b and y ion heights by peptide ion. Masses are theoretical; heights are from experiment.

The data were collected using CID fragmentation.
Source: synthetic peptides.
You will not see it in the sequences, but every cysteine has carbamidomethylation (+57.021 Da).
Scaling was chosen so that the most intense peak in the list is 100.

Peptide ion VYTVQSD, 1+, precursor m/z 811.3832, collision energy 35
263.139 5 b2+
349.135 54 y3+
364.187 24 b3+
448.204 17 y4+
463.255 27 b4+
549.251 42 y5+
591.314 100 b5+
678.346 54 b6+
712.315 4 y6+

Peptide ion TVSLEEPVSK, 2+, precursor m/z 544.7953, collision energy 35
201.123 17 b2+
234.145 2 y2+
288.155 3 b3+
401.239 2 b4+
430.266 8 y4+
444.737 9 y8++
494.271 2 y9++
530.282 5 b5+
559.309 9 y5+
659.325 3 b6+
688.351 17 y6+
801.435 7 y7+
855.446 3 b8+
888.467 100 y8+
942.478 3 b9+

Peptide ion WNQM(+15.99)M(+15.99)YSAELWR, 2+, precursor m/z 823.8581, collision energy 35
301.130 4 b2+
361.198 24 y2+
429.188 5 b3+
474.282 34 y3+
536.250 1 y8++
576.224 6 b4+
603.325 28 y4+
609.768 3 y9++
674.362 100 y5+
723.259 6 b5+
730.818 15 y11++
761.394 46 y6+
886.322 8 b6+
924.457 27 y7+
973.354 3 b7+
1044.391 8 b8+
1071.493 25 y8+
1173.434 10 b9+
1218.528 29 y9+
1286.518 12 b10+
1346.587 14 y10+
1460.630 2 y11+
1472.597 15 b11+

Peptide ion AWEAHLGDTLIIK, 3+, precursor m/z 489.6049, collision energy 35
187.144 13 y3++
258.124 27 b2+
260.197 1 y2+
387.166 2 b3+
436.776 3 y8++
505.306 4 y9++
540.824 15 y10++
587.413 3 y5+
595.262 2 b5+
605.346 100 y11++
698.385 24 y12++
702.440 1 y6+
759.461 5 y7+
872.545 2 y8+

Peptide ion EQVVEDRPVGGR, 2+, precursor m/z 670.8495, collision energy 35
232.140 2 y2+
258.108 11 b2+
289.162 6 y3+
321.196 96 y6++
357.177 11 b3+
378.709 38 y7++
388.230 4 y4+
428.712 2 b7++
443.230 7 y8++
456.245 5 b4+
485.283 100 y5+
492.765 8 y9++
542.299 14 y10++
555.283 1 b10++
583.794 2 b11++
585.288 5 b5+
606.328 80 y11++
641.384 100 y6+
700.315 13 b6+
756.411 17 y7+
856.416 27 b7+
885.454 4 y8+
984.522 4 y9+
1052.537 4 b9+
1083.591 2 y10+
1109.559 2 b10+
1166.580 14 b11+

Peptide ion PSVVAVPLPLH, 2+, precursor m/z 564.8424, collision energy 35
185.092 3 b2+
269.161 1 y2+
284.160 13 b3+
366.214 33 y3+
383.229 19 b4+
423.266 1 y8++
454.266 31 b5+
472.800 2 y9++
479.298 5 y4+
516.316 2 y10++
553.334 67 b6+
576.350 100 y5+
650.387 3 b7+
675.419 44 y6+
746.456 48 y7+
763.471 9 b8+
845.524 26 y8+
944.593 10 y9+
973.608 7 b10+
1031.625 2 y10+

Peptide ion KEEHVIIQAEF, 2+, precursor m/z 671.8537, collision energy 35
295.129 3 y2+
312.161 3 b5++
366.166 4 y3+
368.703 1 b6++
387.187 1 b3+
425.245 2 b7++
478.764 2 y8++
489.274 12 b8++
494.225 14 y4+
524.246 27 b4+
543.285 1 y9++
589.314 100 b10++
607.309 18 y5+
623.315 34 b5+
720.393 10 y6+
736.399 35 b6+
819.461 2 y7+
849.483 42 b7+
956.520 3 y8+
977.541 25 b8+
1048.579 20 b9+
1085.563 2 y9+
1177.621 3 b10+
1214.605 1 y10+

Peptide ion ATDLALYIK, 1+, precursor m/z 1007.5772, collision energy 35
401.203 11 b4+
423.260 47 y3+
472.240 23 b5+
536.344 41 y4+
585.324 48 b6+
607.381 21 y5+
720.465 92 y6+
748.388 100 b7+
835.492 13 y7+
861.472 30 b8+
936.540 2 y8+